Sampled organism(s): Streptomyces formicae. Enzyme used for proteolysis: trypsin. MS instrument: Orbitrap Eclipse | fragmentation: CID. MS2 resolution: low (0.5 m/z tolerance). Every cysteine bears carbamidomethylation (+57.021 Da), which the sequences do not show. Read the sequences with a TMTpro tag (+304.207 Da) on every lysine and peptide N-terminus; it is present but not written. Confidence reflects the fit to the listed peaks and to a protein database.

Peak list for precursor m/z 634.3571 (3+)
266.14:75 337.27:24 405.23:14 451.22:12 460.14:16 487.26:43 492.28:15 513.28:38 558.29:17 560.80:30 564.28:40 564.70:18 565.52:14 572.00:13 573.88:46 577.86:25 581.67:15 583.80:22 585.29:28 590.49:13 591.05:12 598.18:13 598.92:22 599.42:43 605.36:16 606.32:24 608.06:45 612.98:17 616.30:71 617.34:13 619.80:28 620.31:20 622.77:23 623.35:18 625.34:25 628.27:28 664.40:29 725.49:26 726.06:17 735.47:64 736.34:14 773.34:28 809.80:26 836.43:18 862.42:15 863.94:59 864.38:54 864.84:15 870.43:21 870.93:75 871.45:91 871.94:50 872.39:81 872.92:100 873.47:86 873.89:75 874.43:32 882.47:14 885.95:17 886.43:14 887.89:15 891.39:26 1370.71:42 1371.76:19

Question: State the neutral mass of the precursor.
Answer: Neutral mass: 1900.049 Da; formula: (m/z − 1.00728) × 3.

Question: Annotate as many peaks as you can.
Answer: 266.14 y4²⁺, 460.14 y8²⁺, 583.80 y10²⁺ +FT, 725.49 y13²⁺ +LVA, 664.40 b3 +FLV, 735.47 b4 +A, 882.47 b5 +F, 1370.71 b10, 863.94 b13²⁺ +TVR, 591.05 b8-H2O²⁺, 1371.76 b10 isotope

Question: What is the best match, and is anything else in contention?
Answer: FLVAFTQSGDTVRR
Confidence: 99%